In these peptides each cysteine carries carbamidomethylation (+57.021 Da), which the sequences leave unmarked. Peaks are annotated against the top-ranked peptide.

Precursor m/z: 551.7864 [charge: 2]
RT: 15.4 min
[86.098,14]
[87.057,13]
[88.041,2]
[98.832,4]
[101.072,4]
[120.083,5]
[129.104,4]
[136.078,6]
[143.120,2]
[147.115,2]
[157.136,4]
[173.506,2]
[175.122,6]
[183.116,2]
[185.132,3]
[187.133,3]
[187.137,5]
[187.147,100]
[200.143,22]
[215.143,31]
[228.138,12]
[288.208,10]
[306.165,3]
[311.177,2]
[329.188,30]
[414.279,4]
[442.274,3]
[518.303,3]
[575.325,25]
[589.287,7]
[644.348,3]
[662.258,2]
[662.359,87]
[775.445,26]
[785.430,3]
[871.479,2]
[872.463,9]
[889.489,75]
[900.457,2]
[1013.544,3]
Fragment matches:
ion	m/z
y1 +R	175.12
y2 +M	306.17
y5 +PAD	589.29
b2 +AL	185.13
a2	157.14
imm L/I	86.10
imm D	88.04
Candidate sequences:
1) ALESIPADMR (30%)
Neutral mass: 1101.558 Da

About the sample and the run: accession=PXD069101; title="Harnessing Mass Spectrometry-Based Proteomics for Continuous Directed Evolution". Species of origin: Saccharomyces cerevisiae. Experimental condition: method: nano C18 LC, Orbitrap Fusion DDA, label-free. Enzyme used for proteolysis: trypsin. The experiment used HCD for fragmentation.